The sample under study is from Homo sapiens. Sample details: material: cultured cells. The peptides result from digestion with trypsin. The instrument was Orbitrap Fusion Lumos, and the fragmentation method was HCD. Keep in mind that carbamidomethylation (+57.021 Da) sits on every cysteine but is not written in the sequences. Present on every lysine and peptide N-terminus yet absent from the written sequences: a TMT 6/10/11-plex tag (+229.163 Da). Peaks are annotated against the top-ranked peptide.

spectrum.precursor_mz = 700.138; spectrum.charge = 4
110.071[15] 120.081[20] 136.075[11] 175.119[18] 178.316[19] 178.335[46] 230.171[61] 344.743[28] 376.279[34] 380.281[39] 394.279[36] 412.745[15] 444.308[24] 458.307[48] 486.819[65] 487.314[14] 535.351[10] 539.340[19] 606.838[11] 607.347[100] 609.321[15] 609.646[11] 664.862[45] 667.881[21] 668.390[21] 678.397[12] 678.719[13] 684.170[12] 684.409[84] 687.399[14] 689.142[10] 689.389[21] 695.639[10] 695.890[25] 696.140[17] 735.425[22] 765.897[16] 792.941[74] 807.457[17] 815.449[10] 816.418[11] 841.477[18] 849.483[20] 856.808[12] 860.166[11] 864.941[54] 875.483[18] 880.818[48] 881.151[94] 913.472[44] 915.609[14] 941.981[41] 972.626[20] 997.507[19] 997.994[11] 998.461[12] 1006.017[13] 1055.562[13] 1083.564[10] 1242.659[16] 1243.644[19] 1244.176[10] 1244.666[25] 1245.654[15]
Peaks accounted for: 120.081 = imm(F) | 136.075 = imm(Y) | 230.171 = tag ion | 344.743 = b2++ | 376.279 = y1 | 394.279 = b3++ | 412.745 = y4++ | 458.307 = b4++ | 486.819 = b5++ | 535.351 = b6++ | 539.340 = y2 | 607.347 = y7++ | 609.321 = y13+++ | 664.862 = y8++ | 668.390 = y3 | 695.639 = precursor-H2O++++ | 695.890 = precursor-NH3++++ | 696.140 = precursor-NH3++++ iso1 | 735.425 = b10++ | 765.897 = y10++ | 792.941 = b11++ | 807.457 = y4-NH3 | 816.418 = y11++ | 849.483 = b12++ | 864.941 = y12++ | 913.472 = y13++ | 915.609 = b4 | 941.981 = y14++ | 972.626 = b5 | 997.507 = y15-NH3++ | 1006.017 = y15++ | 1083.564 = y6-NH3
Match: KTVQGPPTSDDIFEREYK - 0.99
PTMs: only the fixed ones | Calculated mass: 2796.5266 Da | Explained intensity: 57% | Species: Homo sapiens | Observed mass: 2796.523 Da | Stretches of unproven order: K1-T2, S9-D10, F13-E14